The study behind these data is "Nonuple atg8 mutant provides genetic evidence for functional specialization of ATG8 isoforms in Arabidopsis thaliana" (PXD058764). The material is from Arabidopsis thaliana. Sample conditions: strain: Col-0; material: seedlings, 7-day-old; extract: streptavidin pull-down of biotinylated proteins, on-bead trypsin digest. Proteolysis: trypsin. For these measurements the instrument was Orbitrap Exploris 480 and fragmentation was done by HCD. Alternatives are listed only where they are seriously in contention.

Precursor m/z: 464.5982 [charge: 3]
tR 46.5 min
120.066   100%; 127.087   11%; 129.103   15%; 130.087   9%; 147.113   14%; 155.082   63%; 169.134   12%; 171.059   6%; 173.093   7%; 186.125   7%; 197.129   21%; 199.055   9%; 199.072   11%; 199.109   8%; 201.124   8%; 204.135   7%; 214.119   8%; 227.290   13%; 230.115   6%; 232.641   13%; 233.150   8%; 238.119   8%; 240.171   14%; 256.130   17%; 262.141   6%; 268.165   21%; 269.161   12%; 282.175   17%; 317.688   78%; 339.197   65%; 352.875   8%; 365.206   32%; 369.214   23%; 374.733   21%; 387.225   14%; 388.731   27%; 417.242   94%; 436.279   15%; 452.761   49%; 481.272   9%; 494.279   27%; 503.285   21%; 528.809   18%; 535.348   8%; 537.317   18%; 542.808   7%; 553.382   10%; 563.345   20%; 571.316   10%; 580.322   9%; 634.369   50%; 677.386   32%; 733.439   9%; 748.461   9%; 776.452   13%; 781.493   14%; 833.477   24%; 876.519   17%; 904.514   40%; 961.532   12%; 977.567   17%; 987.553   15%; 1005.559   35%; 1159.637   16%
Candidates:
1) RAHVVNVGATPGLT	99%
Modified residues: none
Elemental formula: C60H102N20O18
Error: +3.4 ppm
Cleavages seen: 10 of 13
Cleavage: one end was not made by the enzyme
Fragment assignments: y1 at 120.066; b8 2+ at 417.242; b6 2+ at 339.197; internal-PG at 155.082; b9 2+ at 452.761; b9 at 904.514; b10 at 1005.559; b6 at 677.386; b3 at 365.206; b10-H2O 2+ at 494.279; b7 2+ at 388.731; b8 at 833.477; y4-H2O at 369.214; b10 2+ at 503.285; internal-PGL at 268.165; b5 at 563.345; a9 at 876.519; a10 at 977.567; b5 2+ at 282.175; internal-TPG at 256.130; b12 at 1159.637; b10-H2O at 987.553; y4 at 387.225; b7 at 776.452; b4 2+ at 232.641; internal-PG-CO at 127.087; b12-H2O 2+ at 571.316; a7 at 748.461; b12 2+ at 580.322; internal-TP at 199.109; y2 at 233.150; internal-VN at 214.119; a5 at 535.348; internal-TPG-H2O at 238.119; internal-AT at 173.093; internal-VN-CO at 186.125; b11-H2O 2+ at 542.808; internal-GAT at 230.115